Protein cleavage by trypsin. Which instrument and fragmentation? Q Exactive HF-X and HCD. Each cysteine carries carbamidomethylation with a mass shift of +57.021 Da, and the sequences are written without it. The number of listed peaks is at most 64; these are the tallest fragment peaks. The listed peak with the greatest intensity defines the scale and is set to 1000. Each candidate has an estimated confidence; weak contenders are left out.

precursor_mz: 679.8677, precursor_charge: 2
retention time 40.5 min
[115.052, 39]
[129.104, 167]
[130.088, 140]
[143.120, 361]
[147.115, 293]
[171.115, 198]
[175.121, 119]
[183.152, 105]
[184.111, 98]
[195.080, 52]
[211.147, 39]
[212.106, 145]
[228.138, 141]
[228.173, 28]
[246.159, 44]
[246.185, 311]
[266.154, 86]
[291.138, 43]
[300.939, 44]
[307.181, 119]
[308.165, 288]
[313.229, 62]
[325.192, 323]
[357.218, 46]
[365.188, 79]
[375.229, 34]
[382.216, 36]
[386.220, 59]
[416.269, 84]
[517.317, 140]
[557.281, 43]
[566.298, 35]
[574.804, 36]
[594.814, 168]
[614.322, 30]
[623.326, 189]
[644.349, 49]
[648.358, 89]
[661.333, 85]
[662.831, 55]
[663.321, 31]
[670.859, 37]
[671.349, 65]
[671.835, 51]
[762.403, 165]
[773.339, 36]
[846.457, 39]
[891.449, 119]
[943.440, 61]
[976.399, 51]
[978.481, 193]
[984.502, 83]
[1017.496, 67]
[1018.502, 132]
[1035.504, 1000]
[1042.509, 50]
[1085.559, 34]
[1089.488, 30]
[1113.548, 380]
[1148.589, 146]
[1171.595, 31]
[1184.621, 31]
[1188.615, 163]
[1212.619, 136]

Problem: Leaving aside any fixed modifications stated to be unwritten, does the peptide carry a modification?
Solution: None to report.

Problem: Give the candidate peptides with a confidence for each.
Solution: AVGLGDRWEEVK [high]

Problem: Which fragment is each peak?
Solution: y(1)-H2O+ at 129.104, y(1)-NH3+ at 130.088, a(2)+ at 143.120, y(1)+ at 147.115, b(2)+ at 171.115, b(3)+ at 228.138, y(2)-H2O+ at 228.173, y(2)+ at 246.185, y(3)-H2O+ at 357.218, y(3)+ at 375.229, b(10)++ at 557.281, y(9)++ at 566.298, y(10)++ at 594.814, y(11)++ at 644.349, p-H2O++ at 670.859, p-NH3++ at 671.349, y(6)+ at 846.457, b(9)+ at 984.502, y(8)+ at 1018.502, a(10)+ at 1085.559, b(10)+ at 1113.548, y(10)-NH3+ at 1171.595, a(11)+ at 1184.621, y(10)+ at 1188.615, b(11)+ at 1212.619
Probable second peptide in the scan: NPIGSENMTGLAR, charge 2, m/z 680.34; its peaks: y(1)+ at 175.121, b(2)+ at 212.106, y(2)+ at 246.159, b(3)+ at 325.192, b(4)+ at 382.216, y(4)+ at 416.269, y(5)+ at 517.317, y(6)+ at 648.358, y(7)+ at 762.403, y(8)+ at 891.449, y(9)+ at 978.481, y(10)+ at 1035.504, y(11)+ at 1148.589